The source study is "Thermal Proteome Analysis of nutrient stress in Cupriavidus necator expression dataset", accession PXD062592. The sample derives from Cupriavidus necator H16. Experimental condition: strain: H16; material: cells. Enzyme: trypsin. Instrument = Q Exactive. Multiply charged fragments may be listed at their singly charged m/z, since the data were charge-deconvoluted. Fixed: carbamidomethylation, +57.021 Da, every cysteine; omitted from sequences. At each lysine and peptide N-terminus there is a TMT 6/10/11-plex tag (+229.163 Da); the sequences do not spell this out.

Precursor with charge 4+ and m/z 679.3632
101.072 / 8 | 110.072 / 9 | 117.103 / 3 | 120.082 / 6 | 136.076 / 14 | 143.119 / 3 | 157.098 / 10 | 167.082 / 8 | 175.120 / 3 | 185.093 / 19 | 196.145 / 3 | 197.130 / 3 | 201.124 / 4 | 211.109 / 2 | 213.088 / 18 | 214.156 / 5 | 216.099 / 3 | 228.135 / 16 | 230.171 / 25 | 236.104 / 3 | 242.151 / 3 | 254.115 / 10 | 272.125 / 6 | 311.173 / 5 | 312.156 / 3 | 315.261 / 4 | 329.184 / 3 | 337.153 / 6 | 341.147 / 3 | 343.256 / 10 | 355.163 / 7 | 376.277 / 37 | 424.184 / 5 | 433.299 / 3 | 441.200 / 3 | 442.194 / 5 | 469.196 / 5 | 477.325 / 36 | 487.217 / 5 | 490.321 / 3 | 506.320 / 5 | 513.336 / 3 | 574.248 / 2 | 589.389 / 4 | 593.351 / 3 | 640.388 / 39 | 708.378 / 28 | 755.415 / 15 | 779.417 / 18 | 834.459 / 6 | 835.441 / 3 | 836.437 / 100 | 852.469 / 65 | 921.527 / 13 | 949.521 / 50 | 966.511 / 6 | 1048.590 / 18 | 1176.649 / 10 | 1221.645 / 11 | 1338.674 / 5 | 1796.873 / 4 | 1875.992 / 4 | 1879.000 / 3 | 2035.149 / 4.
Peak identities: 376.277: y1 | 477.325: y2 | 640.388: y3 | 755.415: y4 | 852.469: y5 | 966.511: y6 | 1338.674: y10 | 1879.000: y15 | 343.256: b1 | 506.320: b2 | 593.351: b3 | 708.378: b4 | 779.417: b5 | 836.437: b6 | 949.521: b7 | 1048.590: b8 | 1176.649: b9 | 834.459: y5-H2O | 835.441: y5-NH3 | 315.261: a1 | 921.527: a7 | 157.098: int(SP-CO) | 167.082: int(SP-H2O) | 185.093: int(SP) | 201.124: int(IS) | 213.088: int(PD) | 214.156: int(QI-CO) | 216.099: int(TN) | 228.135: int(VQ) | 242.151: int(QI) | 254.115: int(SPS-H2O) | 272.125: int(SPS) | 311.173: int(QIS-H2O) | 329.184: int(QIS) | 487.217: int(PSSTN) | 101.072: imm. Q | 136.076: imm. Y | 230.171: tag ion
Peptide call: IYSDAGIVQISPSSTNPDYTK
Estimated confidence: 99%
Share of listed intensity explained: 85%
Bond coverage: 16 of 20
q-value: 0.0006
Organism: Cupriavidus necator